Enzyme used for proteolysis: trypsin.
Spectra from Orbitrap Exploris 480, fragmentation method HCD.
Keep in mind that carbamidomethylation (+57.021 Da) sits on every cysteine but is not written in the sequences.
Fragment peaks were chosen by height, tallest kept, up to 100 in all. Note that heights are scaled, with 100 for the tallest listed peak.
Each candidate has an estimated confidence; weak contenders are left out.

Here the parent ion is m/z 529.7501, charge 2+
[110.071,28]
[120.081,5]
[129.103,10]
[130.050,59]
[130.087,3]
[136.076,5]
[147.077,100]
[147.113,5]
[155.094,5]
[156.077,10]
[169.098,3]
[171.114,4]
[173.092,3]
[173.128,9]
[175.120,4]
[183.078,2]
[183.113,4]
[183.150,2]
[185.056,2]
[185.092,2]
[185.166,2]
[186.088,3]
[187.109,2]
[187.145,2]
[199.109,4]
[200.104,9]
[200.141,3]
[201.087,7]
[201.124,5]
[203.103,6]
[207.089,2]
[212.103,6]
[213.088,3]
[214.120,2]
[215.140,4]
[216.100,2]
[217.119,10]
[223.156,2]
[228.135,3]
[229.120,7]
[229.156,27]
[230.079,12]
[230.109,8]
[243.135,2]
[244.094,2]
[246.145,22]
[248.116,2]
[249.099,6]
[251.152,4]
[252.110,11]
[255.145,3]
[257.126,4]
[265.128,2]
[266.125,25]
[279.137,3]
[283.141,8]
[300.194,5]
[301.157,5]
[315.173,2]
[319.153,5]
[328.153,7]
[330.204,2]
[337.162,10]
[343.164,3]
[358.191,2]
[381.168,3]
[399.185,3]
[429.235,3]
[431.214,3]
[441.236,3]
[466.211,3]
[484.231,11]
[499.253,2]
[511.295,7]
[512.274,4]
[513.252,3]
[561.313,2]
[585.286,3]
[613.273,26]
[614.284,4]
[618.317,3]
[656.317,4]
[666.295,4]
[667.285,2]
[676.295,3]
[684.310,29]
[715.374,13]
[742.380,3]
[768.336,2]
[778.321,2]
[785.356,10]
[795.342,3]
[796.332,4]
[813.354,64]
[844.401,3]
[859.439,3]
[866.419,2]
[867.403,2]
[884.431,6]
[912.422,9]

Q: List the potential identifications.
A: HQAFEAEVQ
Conf.: 99%

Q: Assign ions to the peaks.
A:
  110.071 immonium H
  120.081 immonium F
  130.050 y1-17
  147.077 y1
  173.092 internal EA-28
  183.078 internal EA-18
  200.104 internal QA
  201.087 internal EA
  228.135 y2-18
  229.120 y2-17
  246.145 y2
  248.116 b2-18
  249.099 b2-17
  266.125 b2
  319.153 b3-18
  337.162 b3
  484.231 b4
  613.273 b5
  656.317 a6
  666.295 b6-18
  667.285 b6-17
  684.310 b6
  785.356 a7
  795.342 b7-18
  796.332 b7-17
  813.354 b7
  884.431 a8
  912.422 b8

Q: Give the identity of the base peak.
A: At m/z 147.077: y1, corresponding to the last residue (Q), charge 1+.

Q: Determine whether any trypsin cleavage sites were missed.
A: None were missed.

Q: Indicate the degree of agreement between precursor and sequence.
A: Calc. m/z 529.7487, error +2.6 ppm.